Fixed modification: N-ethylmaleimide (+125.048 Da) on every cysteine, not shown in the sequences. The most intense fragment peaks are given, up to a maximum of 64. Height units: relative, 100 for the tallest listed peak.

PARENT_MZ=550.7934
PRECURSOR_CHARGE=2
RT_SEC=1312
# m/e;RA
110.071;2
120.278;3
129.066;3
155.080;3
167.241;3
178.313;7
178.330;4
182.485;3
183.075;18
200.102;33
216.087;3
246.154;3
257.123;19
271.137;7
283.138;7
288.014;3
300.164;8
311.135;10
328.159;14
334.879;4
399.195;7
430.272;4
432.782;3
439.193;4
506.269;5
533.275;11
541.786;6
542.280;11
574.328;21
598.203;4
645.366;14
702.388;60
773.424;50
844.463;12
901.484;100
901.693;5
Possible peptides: {"AQGAAGAGSLAAR": "99%"}
Calculated monoisotopic mass: 1099.5734 Da
Mass error: -1.1 ppm
Matched intensity: 87%
Backbone bonds with an ion: 8 of 12
Measured neutral mass: 1099.572 Da
Marked peaks: 129.066 int GA, 183.075 b2-NH3, 200.102 b2, 246.154 y2, 257.123 b3, 271.137 int AAGA, 300.164 y3-NH3, 311.135 b4-NH3, 328.159 b4, 399.195 b5, 430.272 y4, 439.193 b6-NH3, 506.269 y12-H2O^2, 541.786 p-H2O^2, 542.280 p-NH3^2, 574.328 y6, 645.366 y7, 702.388 y8, 773.424 y9, 844.463 y10, 901.484 y11

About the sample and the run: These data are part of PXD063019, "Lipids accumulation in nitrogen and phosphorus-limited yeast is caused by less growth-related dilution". Species listed for the study: Yarrowia lipolytica and Rhodotorula toruloides. The sample: strain: IFO0880; material: cells; method: label-free data-dependent acquisition, Orbitrap Fusion Lumos. The protease used was trypsin. MS/MS fragmentation: HCD.